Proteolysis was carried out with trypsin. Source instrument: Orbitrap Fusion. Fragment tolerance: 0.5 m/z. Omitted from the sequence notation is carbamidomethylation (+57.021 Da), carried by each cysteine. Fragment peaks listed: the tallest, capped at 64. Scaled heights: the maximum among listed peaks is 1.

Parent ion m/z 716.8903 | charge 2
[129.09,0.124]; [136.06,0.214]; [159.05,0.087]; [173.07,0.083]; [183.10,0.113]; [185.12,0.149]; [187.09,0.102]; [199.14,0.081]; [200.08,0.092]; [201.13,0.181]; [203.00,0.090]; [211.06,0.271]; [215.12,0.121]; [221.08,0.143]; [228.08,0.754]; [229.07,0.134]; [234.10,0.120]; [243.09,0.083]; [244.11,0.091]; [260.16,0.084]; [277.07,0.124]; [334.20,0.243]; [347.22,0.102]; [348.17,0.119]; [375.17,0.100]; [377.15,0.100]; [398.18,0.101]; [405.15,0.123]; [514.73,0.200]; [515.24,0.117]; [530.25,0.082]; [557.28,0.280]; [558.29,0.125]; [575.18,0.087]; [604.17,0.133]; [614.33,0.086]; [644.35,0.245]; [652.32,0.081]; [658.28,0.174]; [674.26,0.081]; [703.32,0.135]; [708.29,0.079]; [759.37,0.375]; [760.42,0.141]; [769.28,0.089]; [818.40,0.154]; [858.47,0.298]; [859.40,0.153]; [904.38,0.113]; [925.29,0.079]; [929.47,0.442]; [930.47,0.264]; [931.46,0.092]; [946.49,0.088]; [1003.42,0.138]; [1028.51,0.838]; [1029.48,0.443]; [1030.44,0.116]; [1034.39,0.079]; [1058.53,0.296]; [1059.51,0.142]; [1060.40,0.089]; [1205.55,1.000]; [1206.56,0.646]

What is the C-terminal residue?
Lysine, K.

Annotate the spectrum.
  234.10 y2
  347.22 y3
  557.28 y5
  644.35 y6
  759.37 y7
  858.47 y8
  929.47 y9
  1058.53 y10
  1205.55 y11
  228.08 b2
  375.17 b3
  575.18 b5
  674.26 b6
  129.09 y1-18
  211.06 b2-17
  200.08 a2
  760.42 y7 M+1
  859.40 y8 M+1
  930.47 y9 M+1
  1059.51 y10 M+1
  1206.56 y11 M+1

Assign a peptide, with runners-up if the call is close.
VQFEAVDSPLLSK
Reliability: near certain, 99%

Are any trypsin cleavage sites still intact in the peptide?
Missed sites: 0.

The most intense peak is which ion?
m/z 1205.55 is assigned as y11, that is, the last 11 residues (FEAVDSPLLSK), charge 1+.